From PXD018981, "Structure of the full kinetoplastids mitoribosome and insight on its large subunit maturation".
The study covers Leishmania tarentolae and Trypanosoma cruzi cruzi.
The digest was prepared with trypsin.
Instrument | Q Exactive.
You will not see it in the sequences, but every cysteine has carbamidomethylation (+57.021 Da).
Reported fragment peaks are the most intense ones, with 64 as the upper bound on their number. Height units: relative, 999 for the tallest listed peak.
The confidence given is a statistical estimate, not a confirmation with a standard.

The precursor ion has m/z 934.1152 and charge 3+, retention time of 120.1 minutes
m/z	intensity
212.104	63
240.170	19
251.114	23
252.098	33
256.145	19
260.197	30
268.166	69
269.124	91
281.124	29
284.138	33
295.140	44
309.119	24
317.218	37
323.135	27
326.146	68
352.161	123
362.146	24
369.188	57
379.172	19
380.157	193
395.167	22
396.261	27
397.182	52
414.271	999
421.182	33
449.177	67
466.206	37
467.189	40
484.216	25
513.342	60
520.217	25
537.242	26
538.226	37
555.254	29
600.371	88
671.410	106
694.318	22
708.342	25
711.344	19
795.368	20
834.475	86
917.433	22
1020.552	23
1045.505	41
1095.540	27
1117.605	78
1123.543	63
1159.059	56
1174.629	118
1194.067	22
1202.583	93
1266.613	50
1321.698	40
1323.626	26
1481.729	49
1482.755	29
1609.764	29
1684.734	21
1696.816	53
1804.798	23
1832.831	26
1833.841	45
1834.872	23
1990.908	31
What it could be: {"GPNGASAGVGAQHSQCFGPWYASVPGLK": "99%"}
Elemental formula: C124H182N36O37S | Intensity explained: 82% | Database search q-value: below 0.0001 | Species: Leishmania tarentolae | Precursor neutral mass: 2799.324 Da
Fragment annotation:
- 260.197: y2+
- 317.218: y3+
- 414.271: y4+
- 513.342: y5+
- 600.371: y6+
- 671.410: y7+
- 834.475: y8+
- 1020.552: y9+
- 1117.605: y10+
- 1174.629: y11+
- 1321.698: y12+
- 1481.729: y13+
- 1609.764: y14+
- 1696.816: y15+
- 917.433: y16++
- 1045.505: y19++
- 1123.543: y21++
- 1159.059: y22++
- 1202.583: y23++
- 1266.613: y25++
- 1323.626: y26++
- 269.124: b3+
- 326.146: b4+
- 397.182: b5+
- 484.216: b6+
- 555.254: b7+
- 711.344: b9+
- 396.261: y4-H2O+
- 1194.067: y23-NH3++
- 251.114: b3-H2O+
- 252.098: b3-NH3+
- 309.119: b4-NH3+
- 379.172: b5-H2O+
- 380.157: b5-NH3+
- 466.206: b6-H2O+
- 467.189: b6-NH3+
- 537.242: b7-H2O+
- 538.226: b7-NH3+
- 694.318: b9-NH3+
- 369.188: a5+
- 212.104: int. PN
- 256.145: int. PW-CO
- 268.166: int. PGL
- 284.138: int. PW